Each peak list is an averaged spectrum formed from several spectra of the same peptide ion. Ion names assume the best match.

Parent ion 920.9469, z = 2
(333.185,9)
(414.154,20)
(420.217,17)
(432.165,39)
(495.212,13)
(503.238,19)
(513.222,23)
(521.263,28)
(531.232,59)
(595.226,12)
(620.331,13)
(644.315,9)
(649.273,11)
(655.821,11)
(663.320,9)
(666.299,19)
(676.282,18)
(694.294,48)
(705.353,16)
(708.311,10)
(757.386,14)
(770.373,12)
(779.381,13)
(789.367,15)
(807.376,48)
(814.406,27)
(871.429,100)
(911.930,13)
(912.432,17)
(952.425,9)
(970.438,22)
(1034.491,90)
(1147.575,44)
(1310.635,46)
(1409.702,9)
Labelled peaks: 333.185 (y2 +WK), 420.217 (y3 +S), 521.263 (y4 +T), 620.331 (y5 +V), 757.386 (y6 +H), 814.406 (y7 +G), 871.429 (y8 +G), 1034.491 (y9 +Y), 1147.575 (y10 +L), 1310.635 (y11 +Y), 655.821 (y11++), 1409.702 (y12 +V), 705.353 (y12++), 432.165 (b5), 531.232 (b6 +V), 694.294 (b7 +Y), 807.376 (b8 +L), 970.438 (b9 +Y), 414.154 (b5-H2O), 513.222 (b6-H2O), 676.282 (b7-H2O), 789.367 (b8-H2O), 952.425 (b9-H2O), 503.238 (a6), 666.299 (a7), 779.381 (a8), 911.930 (prec-H2O++), 912.432 (prec-H2O++ isotope)
Peptide: GSSAEVYLYGGHVTSWK
Match probability: 99%
Molecular formula: C84H121N21O26; Order taken from the database: G1-E5, W16-K17

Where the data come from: Sample source (organism): Zea mays. The method of fragmentation was CID.